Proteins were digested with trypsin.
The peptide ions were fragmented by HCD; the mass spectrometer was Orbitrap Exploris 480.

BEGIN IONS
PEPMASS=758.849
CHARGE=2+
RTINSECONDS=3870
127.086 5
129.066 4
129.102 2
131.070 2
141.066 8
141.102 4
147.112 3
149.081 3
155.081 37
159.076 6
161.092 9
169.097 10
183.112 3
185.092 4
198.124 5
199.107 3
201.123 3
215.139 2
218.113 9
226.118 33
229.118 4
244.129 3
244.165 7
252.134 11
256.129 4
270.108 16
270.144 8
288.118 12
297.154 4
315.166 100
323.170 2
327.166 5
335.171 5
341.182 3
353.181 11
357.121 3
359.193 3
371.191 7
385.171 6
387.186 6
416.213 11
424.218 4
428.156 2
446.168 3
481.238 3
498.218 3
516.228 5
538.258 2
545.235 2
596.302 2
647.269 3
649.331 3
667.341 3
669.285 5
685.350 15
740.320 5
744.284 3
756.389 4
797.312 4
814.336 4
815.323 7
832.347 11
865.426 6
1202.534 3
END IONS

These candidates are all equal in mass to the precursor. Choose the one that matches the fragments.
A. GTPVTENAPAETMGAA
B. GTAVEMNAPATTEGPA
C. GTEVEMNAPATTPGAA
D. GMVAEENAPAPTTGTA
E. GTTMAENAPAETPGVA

The answer is GTEVEMNAPATTPGAA, option C.

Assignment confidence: almost certain, 99%
Assignments:
y4	315.166
int. PG	155.081
int. PGA	226.118
b3-H2O	270.108
y8	685.350
b3	288.118
b8	832.347
int. PAT-H2O	252.134
y5	416.213
int. AP	169.097
y2	161.092
y3	218.113
int. PAT	270.144
b2-H2O	141.066
b8-NH3	815.323
int. PATT	371.191
b4	387.186
b2	159.076
int. PG-CO	127.086
int. TPGA	327.166
b5	516.228
int. EV	229.118
int. GA	129.066
y9	756.389
y4-H2O	297.154
int. AP-CO	141.102
b8-H2O	814.336
int. TPG	256.129
b5-H2O	498.218
b12	1202.534
b7-NH3	744.284
int. APAT	341.182
a4	359.193
int. EV-CO	201.123
int. EMNA	446.168
b6	647.269
y8-H2O	667.341
int. TP	199.107